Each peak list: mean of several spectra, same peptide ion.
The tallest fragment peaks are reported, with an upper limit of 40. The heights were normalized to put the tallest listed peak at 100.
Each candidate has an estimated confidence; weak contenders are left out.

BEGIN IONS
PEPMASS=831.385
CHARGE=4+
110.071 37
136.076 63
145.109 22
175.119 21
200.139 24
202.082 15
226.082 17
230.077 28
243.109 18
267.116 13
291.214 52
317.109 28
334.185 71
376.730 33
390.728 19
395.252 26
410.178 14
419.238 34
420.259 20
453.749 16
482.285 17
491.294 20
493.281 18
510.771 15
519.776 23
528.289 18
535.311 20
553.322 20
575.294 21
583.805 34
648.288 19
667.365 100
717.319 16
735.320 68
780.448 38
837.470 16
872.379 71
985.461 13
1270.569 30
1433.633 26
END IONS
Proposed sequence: [iTRAQ4plex]-IHSANIGSNQMYSDNIYGNNIHSNNNMR
Confidence: almost certain
Modifications: an iTRAQ 4-plex tag on the N-terminus; Elemental formula: C134[13C]3H212N45[15N]O47S2; Calculated monoisotopic mass: 3321.5125 Da
Peak identities: {"175.119": "y1", "648.288": "y5", "735.320": "y6", "872.379": "y7", "985.461": "y8", "1270.569": "y11", "1433.633": "y12", "717.319": "y12++", "395.252": "b2", "482.285": "b3", "553.322": "b4", "667.365": "b5", "334.185": "b5++", "780.448": "b6", "390.728": "b6++", "837.470": "b7", "419.238": "b7++", "519.776": "b9++", "583.805": "b10++", "535.311": "b4-H2O", "453.749": "b8-H2O++", "510.771": "b9-H2O++", "575.294": "b10-NH3++", "202.082": "int(SN)", "230.077": "int(DN)", "243.109": "int(NQ)", "317.109": "int(SDN)", "410.178": "int(HSAN)", "110.071": "imm(H)", "136.076": "imm(Y)", "145.109": "whole tag"}

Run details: Sample source (organism): Plasmodium falciparum. Which fragmentation method? HCD.